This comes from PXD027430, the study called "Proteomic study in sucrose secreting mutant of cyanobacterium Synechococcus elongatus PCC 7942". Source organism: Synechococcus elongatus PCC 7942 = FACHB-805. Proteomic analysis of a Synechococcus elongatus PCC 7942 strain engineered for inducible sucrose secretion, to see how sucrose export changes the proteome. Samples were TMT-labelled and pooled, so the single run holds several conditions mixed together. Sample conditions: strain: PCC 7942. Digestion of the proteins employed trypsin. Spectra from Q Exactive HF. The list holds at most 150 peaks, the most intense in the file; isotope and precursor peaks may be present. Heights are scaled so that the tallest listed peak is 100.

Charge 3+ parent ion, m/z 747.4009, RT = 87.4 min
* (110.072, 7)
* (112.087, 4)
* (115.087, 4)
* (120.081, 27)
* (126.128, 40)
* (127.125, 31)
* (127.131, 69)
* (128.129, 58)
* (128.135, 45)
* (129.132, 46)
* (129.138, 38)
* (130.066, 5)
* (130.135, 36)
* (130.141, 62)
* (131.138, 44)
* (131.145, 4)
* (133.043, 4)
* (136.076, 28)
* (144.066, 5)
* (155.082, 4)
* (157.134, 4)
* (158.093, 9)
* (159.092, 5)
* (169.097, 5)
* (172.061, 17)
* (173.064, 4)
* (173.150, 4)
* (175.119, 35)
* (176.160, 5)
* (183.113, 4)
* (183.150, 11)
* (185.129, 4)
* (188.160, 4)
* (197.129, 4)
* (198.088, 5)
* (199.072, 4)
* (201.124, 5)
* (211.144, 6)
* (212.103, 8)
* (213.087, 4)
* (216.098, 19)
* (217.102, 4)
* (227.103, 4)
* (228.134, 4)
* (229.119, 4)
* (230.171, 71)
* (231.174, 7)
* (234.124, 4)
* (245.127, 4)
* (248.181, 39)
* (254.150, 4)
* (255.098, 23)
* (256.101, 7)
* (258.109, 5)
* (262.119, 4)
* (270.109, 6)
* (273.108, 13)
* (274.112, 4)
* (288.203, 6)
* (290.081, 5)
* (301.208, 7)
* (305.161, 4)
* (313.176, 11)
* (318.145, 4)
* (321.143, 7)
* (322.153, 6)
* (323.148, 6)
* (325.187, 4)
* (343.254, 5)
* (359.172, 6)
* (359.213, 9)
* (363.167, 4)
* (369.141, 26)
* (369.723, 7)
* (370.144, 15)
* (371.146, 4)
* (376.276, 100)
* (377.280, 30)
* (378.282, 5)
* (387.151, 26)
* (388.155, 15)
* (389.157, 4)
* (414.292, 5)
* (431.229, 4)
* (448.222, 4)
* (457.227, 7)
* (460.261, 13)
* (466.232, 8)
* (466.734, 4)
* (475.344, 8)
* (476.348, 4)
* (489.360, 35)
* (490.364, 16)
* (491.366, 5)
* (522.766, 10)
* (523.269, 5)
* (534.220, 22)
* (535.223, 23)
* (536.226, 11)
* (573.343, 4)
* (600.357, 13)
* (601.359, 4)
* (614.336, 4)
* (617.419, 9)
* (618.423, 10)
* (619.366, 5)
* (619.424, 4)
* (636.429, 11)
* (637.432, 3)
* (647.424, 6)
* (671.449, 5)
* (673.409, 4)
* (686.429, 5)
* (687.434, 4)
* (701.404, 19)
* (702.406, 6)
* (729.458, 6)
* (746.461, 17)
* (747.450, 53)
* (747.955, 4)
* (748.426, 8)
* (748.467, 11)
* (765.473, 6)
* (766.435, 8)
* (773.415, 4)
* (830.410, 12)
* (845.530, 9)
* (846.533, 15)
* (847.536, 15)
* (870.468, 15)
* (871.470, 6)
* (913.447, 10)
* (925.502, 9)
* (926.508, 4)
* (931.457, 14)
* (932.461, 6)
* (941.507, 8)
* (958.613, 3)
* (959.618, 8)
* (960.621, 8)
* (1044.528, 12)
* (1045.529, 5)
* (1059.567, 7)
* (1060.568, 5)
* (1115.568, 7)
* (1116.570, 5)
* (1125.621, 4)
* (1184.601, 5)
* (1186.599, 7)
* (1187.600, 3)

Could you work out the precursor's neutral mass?
The neutral mass is 2239.181 Da, from (m/z − 1.00728) × 3.

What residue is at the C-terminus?
It is lysine (K).

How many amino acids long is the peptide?
Peptide length = 16 residues.

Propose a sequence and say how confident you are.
{"[TMT6plex]-ETPGTDTIASLC[Carbamidomethyl]EFLK[TMT6plex]": 0.99}

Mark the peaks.
376.276 (y1), 489.360 (y2), 636.429 (y3), 765.473 (y4), 925.502 (y5), 1125.621 (y7), 359.213 (b1), 460.261 (b2), 614.336 (b4), 830.410 (b6), 931.457 (b7), 618.423 (y3-H2O), 913.447 (b7-H2O), 1184.601 (b10-H2O), 120.081 (imm(F)), 133.043 (imm(C(cam))), 230.171 (cleaved tag), 126.128 (reporter ion), 127.125 (reporter ion), 127.131 (reporter ion), 128.129 (reporter ion), 128.135 (reporter ion), 129.132 (reporter ion), 129.138 (reporter ion), 130.135 (reporter ion), 130.141 (reporter ion), 131.138 (reporter ion), 131.145 (reporter ion), 231.174 (cleaved tag 13C), 377.280 (y1 13C), 378.282 (y1 13C2), 490.364 (y2 13C), 491.366 (y2 13C2), 619.424 (y3-H2O 13C), 637.432 (y3 13C), 926.508 (y5 13C), 932.461 (b7 13C)

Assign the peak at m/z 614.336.
m/z 614.336 is labelled b4, which refers to the first 4 residues (ETPG), charge 1+.

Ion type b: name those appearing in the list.
b1, b2, b4, b6 and b7.